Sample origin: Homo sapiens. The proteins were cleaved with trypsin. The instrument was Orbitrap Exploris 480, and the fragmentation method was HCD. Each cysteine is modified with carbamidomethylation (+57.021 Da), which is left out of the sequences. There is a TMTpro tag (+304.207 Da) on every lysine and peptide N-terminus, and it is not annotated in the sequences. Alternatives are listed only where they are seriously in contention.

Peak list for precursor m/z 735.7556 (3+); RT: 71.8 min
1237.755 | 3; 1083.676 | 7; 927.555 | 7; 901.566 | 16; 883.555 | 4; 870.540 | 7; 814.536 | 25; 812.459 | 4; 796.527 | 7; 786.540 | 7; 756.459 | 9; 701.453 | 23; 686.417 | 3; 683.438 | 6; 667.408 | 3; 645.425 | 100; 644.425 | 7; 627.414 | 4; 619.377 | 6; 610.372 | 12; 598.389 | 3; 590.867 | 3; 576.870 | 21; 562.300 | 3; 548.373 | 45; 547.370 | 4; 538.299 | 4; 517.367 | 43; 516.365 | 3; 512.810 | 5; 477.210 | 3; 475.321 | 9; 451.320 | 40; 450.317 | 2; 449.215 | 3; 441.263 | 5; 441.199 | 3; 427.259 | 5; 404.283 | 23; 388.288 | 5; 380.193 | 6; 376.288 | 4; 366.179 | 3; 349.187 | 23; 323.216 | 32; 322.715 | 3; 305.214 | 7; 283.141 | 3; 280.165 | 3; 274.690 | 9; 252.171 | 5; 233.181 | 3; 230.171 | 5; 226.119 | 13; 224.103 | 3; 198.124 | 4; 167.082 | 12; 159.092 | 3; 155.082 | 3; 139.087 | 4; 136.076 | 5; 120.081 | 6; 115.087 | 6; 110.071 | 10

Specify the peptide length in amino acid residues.
The peptide is 15 residues long.

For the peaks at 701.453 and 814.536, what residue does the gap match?
Gap of 113.083 observed, consistent with residue mass 113.084 for leucine or isoleucine (L/I).

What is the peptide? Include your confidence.
1. VLPSISLS[Phospho]PGPQPPK | very high, 98%

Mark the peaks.
645.425 y(3), 548.373 y(2), 517.367 b(2), 451.320 y(1), 323.216 y(3) 2+, 814.536 b(5), 404.283 b(1), 701.453 b(4), 901.566 b(6), 226.119 internal PQ, 274.690 y(2) 2+, 756.459 y(4)-NH3, 305.214 intact tag, 786.540 a(5), 870.540 y(5), 796.527 b(5)-H2O, 927.555 y(6), 1083.676 b(8)-H3PO4, 683.438 b(4)-H2O, 380.193 internal PGPQ, 427.259 y(5)-NH3 2+, 512.810 y(7) 2+, 883.555 b(6)-H2O, 376.288 a(1), 627.414 y(3)-H2O, 198.124 internal PQ-CO, 1237.755 b(10)-H3PO4, 155.082 internal PG, 283.141 internal GPQ

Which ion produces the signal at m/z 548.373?
Ion: y(2). m/z: 548.373. Corresponds to the last 2 residues (PK), charge 1+.

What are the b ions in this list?
b1, b2, b4, b5 and b6.

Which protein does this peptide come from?
Cell cycle checkpoint control protein RAD9A (RAD9A, Q99638), residues 321 to 335.

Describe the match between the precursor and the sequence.
Since the calculated m/z is 735.7562, the error works out to -0.8 ppm.